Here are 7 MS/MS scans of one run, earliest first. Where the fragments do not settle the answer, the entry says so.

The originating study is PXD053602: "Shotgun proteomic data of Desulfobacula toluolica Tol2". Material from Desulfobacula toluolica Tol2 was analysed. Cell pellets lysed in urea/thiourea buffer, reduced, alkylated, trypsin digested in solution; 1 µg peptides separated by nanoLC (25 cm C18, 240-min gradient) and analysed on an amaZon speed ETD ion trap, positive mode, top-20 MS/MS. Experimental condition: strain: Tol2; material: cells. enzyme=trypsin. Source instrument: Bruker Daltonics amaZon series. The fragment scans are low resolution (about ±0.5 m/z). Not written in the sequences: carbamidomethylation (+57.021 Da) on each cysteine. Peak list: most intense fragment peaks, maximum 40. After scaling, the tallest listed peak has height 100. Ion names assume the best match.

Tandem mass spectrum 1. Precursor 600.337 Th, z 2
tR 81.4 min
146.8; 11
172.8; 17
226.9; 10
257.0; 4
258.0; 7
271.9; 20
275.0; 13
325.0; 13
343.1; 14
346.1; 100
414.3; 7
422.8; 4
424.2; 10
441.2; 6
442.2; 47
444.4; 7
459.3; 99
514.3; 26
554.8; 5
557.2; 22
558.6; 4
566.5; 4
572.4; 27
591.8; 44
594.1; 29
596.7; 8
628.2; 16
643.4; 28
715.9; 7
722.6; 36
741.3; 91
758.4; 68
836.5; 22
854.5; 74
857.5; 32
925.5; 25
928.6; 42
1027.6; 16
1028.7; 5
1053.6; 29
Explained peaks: y3 = 346.1, y4 = 459.3, b8 = 741.3, b9 = 854.5, y7 = 758.4, b5 = 442.2, y9 = 928.6, y8 = 857.5, b11 = 1053.6, y6 = 643.4, y5 = 572.4, y10^2 = 514.3, b10 = 925.5, b9-H2O = 836.5, b6 = 557.2, b7 = 628.2, y10 = 1027.6, b4 = 343.1, y2 = 275.0, b4-H2O = 325.0, b5-H2O = 424.2, a5 = 414.3, y2-NH3 = 258.0, y4-H2O = 441.2, y10 M+1 = 1028.7, y2-H2O = 257.0
Potential peptides: {"TAVAVDAIIAQK": "99%"}
Intensity explained: 80%
Protein's organism: Desulfobacula toluolica
Residues whose order the peaks leave open: T1-A2

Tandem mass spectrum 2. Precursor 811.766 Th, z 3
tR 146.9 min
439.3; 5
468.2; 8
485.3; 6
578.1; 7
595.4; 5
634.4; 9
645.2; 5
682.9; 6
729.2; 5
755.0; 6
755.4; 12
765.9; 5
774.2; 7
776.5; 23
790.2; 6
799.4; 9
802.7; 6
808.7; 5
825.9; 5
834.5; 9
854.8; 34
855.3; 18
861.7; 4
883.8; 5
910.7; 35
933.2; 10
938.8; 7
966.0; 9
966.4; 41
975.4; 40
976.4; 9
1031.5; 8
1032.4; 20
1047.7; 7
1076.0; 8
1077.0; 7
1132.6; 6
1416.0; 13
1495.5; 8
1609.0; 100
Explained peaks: y14 = 1609.0, y17^2 = 975.4, y16^2 = 910.7, y15^2 = 854.8, y13^2 = 776.5, y20^3 = 755.4, y17-H2O^2 = 966.0, y18^2 = 1031.5, b5-NH3 = 468.2, y21^3 = 774.2, b5 = 485.3, b6-H2O = 595.4, y7 = 861.7
Potential peptides: {"LGNSIQIVGDDIFVTNPDIFKK": "90%"}
Intensity explained: 54%
Protein's organism: Desulfobacula toluolica
Residues whose order the peaks leave open: N3-S4, D10-T15, N16-K22

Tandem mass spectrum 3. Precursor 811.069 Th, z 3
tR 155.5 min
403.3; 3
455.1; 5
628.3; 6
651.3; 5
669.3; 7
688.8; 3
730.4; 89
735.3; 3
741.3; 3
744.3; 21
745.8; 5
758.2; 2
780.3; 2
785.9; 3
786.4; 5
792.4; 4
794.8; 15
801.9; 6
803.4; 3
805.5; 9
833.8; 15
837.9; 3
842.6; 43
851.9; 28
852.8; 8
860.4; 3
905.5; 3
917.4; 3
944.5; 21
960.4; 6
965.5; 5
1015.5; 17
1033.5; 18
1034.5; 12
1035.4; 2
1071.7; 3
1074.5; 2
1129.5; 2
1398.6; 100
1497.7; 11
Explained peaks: y12 = 1398.6, y6 = 730.4, b15-H2O^2 = 842.6, b15^2 = 851.9, b13^2 = 744.3, y8 = 944.5, b9 = 1033.5, b9-H2O or b18^2 = 1015.5, b14^2 = 794.8, b9 M+1 = 1034.5, y13 = 1497.7, p-H2O^3 = 805.5, y11^2 = 651.3, b17^2 = 965.5, y3 = 403.3, b7-H2O = 803.4, b8-NH3 = 917.4, b19^2 = 1071.7, b14-H2O^2 = 785.9
Potential peptides: {"EYIDKGDLVPDEITIPMVLDR": "99%"}
Intensity explained: 81%
Protein's organism: Desulfobacula toluolica
Residues whose order the peaks leave open: E1-L8, D11-I13, P16-M17, D20-R21

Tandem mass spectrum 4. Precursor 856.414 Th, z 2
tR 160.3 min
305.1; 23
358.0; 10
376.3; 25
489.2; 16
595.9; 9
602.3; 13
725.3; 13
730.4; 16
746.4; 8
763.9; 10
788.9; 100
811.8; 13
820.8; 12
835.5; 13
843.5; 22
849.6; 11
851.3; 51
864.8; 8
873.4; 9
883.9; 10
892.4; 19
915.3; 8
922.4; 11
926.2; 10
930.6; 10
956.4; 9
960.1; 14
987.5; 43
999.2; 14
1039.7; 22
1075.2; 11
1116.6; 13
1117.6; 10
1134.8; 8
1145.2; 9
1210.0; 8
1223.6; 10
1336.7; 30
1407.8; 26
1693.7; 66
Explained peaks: y10 = 987.5, b12 = 1336.7, b13 = 1407.8, y4 = 376.3, y3 = 305.1, y7 = 730.4, y5 = 489.2, y11 = 1116.6, b6 = 725.3, y6 = 602.3, b8-H2O = 835.5, y11 M+1 = 1117.6, b11 = 1223.6, y9 = 930.6, y14^2 = 746.4
Potential peptides: {"GYFDLEGAEQLIASAK": "99%"}
Intensity explained: 36%
Protein's organism: Desulfobacula toluolica
Residues whose order the peaks leave open: G1-Y2, F3-L5, A8-E9, S14-K16

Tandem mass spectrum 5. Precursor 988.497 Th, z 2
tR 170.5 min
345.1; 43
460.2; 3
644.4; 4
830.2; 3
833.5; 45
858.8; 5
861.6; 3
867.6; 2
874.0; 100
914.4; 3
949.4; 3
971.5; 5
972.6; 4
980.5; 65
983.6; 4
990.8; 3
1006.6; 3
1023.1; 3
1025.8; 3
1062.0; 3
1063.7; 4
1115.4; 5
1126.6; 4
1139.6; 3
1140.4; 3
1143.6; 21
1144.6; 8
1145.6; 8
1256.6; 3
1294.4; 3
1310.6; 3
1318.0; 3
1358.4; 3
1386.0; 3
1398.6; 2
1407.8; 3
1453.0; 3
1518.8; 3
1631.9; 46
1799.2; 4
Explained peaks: y15^2 = 874.0, p-NH3^2 = 980.5, b14 = 1631.9, y7 = 833.5, y3 = 345.1, b10 = 1143.6, b10 M+1 = 1144.6, b6 = 644.4, b10-NH3 = 1126.6, y4 = 460.2, b11 = 1256.6
Potential peptides: {"NDLMGIVREDLIFDLGR": "90%"}
Intensity explained: 78%
Residues whose order the peaks leave open: N1-D2, L3-I6, V7-D10, I12-F13, L15-R17

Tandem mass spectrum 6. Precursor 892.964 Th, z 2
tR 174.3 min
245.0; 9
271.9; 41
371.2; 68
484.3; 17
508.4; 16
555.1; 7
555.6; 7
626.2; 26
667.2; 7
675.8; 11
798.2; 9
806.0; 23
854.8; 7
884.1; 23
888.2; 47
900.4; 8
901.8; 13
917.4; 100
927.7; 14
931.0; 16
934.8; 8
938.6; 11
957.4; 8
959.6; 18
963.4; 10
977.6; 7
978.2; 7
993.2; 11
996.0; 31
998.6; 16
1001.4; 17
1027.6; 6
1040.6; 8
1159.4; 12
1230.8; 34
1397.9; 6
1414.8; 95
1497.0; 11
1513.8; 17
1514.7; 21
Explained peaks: b15 = 1414.8, y3 = 371.2, y2 = 271.9, b13 = 1230.8, y6 = 626.2, p-H2O^2 = 884.1, y4 = 484.3, b16 = 1513.8, y9 = 927.7, b12 = 1159.4, y5 = 555.6
Potential peptides: {"SGGVDIMVVDSVAALVPR": "90%"}
Intensity explained: 43%
Protein's organism: Desulfobacula toluolica
Residues whose order the peaks leave open: S1-V9, D10-V12, P17-R18

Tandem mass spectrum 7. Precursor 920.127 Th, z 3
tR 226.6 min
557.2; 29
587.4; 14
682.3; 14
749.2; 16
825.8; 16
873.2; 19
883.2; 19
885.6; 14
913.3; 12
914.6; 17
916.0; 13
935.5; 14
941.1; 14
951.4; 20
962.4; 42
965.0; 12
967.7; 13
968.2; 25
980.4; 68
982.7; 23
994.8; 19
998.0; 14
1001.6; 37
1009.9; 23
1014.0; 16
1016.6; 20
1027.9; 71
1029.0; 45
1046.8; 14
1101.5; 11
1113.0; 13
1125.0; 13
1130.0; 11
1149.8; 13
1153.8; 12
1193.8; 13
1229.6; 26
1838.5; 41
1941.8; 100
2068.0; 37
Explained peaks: b20 = 1941.8, b21^2 = 1027.9, b20-H2O^2 = 962.4, y10 = 1001.6, y6 = 557.2, b25^2 = 1229.6, y19^2 = 967.7, b23^2 = 1130.0, b22^2 = 1101.5
Potential peptides: {"VAGGQEIGLACDIAISSDLAIFGQAGPK": "60%"}